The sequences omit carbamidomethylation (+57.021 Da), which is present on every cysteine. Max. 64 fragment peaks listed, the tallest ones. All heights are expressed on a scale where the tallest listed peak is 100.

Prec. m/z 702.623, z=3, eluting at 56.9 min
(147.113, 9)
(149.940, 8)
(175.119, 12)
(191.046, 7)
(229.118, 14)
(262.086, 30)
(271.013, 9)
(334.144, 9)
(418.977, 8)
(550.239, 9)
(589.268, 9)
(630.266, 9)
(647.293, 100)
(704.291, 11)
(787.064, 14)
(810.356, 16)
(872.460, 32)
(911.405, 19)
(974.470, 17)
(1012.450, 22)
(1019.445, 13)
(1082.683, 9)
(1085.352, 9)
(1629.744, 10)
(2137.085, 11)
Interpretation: TCVDIDECTTTYPCSQR
Certainty: almost certain, 99%
Formula: C83H132N24O34S3
Theoretical neutral mass: 2104.8500 Da
Explained intensity: 60%
Bond coverage: 9 of 16
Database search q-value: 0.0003
Protein's organism: Dicentrarchus labrax
Observed mass: 2104.847 Da
Annotation:
175.119: y1
229.118: internal DI
262.086: b2
550.239: y4
589.268: b5
630.266: y5-NH3
647.293: y5
704.291: b6
810.356: y6
911.405: y7
1012.450: y8

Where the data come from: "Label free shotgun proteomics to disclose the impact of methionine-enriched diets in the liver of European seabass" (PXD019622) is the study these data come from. Source organism: Dicentrarchus labrax. European seabass juveniles were fed plant-based diets with four dietary methionine levels (0.77%, 1%, 1.36% and 1.66% w/w; 1% is the reference diet) for 85 days in triplicate tanks. Liver proteomes of three fish per tank (nine per diet) were compared by label-free shotgun proteomics to assess the hepatic response to methionine supplementation. Recorded for this sample: material: liver; time: 85 days of feeding. Peptides were produced with trypsin as the protease. MS used: Q Exactive.